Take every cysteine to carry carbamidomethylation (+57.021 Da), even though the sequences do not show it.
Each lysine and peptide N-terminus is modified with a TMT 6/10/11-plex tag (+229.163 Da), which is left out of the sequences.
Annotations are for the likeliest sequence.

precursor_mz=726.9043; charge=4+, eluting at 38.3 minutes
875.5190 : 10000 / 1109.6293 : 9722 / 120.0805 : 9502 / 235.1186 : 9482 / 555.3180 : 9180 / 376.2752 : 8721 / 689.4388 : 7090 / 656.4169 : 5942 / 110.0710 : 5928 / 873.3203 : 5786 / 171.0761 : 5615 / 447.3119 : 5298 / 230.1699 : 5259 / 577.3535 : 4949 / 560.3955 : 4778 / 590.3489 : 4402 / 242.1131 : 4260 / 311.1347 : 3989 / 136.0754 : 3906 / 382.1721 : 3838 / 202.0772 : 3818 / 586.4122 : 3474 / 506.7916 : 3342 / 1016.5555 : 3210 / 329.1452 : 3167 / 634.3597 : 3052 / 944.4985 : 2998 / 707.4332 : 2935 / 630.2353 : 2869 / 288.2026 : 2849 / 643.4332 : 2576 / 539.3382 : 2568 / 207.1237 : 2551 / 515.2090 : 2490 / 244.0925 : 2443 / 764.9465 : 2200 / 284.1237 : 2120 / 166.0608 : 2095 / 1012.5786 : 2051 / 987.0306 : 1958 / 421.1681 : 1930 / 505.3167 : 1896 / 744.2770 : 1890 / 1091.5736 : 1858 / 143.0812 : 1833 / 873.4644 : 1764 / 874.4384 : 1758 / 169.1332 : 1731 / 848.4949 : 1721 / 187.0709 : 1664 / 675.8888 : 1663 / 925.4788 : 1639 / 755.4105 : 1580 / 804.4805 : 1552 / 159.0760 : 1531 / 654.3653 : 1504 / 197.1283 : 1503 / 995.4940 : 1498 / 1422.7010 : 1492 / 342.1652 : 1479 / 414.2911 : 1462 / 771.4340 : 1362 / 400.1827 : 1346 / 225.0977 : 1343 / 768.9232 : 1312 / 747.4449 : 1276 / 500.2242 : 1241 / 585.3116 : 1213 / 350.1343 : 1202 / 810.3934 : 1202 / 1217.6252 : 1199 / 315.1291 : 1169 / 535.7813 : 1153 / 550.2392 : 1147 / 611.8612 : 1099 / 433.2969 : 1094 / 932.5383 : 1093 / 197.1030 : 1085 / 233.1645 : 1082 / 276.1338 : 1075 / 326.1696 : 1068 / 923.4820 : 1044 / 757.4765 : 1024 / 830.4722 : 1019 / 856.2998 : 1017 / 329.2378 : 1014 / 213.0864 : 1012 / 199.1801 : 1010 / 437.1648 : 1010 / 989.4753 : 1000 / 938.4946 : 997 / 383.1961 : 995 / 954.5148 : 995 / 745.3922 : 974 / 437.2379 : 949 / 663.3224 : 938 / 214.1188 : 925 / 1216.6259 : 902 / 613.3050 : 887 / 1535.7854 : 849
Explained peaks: y2 (288.2026), y7 (771.4340), y11^2 (707.4332), y12^2 (764.9465), y13^2 (830.4722), y16^2 (987.0306), b2 (414.2911), b3 (577.3535), b5 (804.4805), b6 (932.5383), imm Y (136.0754), intact tag (230.1699)
Sequence: IAYLNQPDTMN[+0.9840]ALTKPALSDLR
P(correct): 90%
Theoretical neutral mass: 2903.5832 Da | Mass error: +1.7 ppm | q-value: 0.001 | Source protein: Enoyl-CoA hydratase (EU348_20050, A0A411DSP0) | Location: 17-38 | Observed mass: 2903.588 Da | Residues whose order the peaks leave open: I1-A2, L4-N5, P7-T9, A12-K15, P16-D20, L21-R22

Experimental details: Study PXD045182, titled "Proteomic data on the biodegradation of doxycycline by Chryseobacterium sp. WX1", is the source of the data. Species sampled: Chryseobacterium sp. P567. The sample: strain: WX1; material: cells; time: 24 h; medium: doxycycline degradation medium. Protein digestion was performed with trypsin. MS instrument: Orbitrap Exploris 480 | fragmentation: HCD.